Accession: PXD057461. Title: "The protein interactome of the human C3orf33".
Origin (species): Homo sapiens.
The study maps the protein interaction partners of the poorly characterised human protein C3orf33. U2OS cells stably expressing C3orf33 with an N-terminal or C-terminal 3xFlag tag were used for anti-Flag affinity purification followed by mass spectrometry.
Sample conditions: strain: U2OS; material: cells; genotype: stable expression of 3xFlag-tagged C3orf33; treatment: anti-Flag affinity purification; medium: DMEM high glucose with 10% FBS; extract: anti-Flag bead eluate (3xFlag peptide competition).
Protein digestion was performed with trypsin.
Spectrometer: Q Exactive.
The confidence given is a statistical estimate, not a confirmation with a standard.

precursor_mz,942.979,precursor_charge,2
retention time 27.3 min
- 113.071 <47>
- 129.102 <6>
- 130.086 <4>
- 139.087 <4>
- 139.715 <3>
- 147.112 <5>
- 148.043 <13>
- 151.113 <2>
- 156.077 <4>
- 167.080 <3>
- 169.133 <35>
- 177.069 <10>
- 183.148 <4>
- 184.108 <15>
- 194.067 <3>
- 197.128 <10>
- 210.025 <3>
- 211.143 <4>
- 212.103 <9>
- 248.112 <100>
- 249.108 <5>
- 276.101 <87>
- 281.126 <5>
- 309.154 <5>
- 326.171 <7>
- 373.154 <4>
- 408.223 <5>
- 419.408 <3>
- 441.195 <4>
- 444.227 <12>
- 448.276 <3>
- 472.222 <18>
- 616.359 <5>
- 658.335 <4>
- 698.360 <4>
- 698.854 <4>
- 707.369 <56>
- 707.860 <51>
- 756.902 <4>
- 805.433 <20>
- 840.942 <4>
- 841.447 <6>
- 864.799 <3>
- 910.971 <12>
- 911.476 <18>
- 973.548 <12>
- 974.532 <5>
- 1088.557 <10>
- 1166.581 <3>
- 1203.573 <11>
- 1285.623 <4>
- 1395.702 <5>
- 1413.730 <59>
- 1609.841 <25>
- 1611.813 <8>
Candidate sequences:
1. [+57.0215]-M[+15.9949]APVPLDDSNRPASLTK | strong
Modifications: carbamidomethylation on the N-terminus and oxidation on M1; Elemental formula: C79H133N23O28S; Matched intensity: 61%; Backbone bonds with an ion: 9 of 16; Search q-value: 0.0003; Source protein: Bcl-2-associated transcription factor 1 (BCLAF1, Q9NYF8); Species: Homo sapiens; Order not fixed by the main ion series: P5-D7, S9-R11, P12-A13, S14-T16
Peak assignments: {"129.102": "y1-H2O", "130.086": "y1-NH3", "147.112": "y1", "169.133": "PV-CO internal", "177.069": "a1", "183.148": "PL-CO internal", "197.128": "PV internal", "211.143": "PL internal", "212.103": "b2-CH4SO", "276.101": "b2", "309.154": "b3-CH4SO", "326.171": "PLD internal", "373.154": "b3", "408.223": "b4-CH4SO", "441.195": "PLDD internal", "444.227": "a4", "448.276": "y4", "472.222": "b4", "616.359": "y6", "698.360": "y13-H2O 2+", "698.854": "y13-NH3 2+", "707.369": "y13 2+", "756.902": "y14 2+", "805.433": "y15 2+", "840.942": "y16 2+", "841.447": "y16 2+ iso1", "910.971": "precursor-CH4SO 2+", "911.476": "precursor-CH4SO 2+ iso1", "973.548": "y9", "1088.557": "y10", "1395.702": "y13-H2O", "1413.730": "y13", "1609.841": "y15"}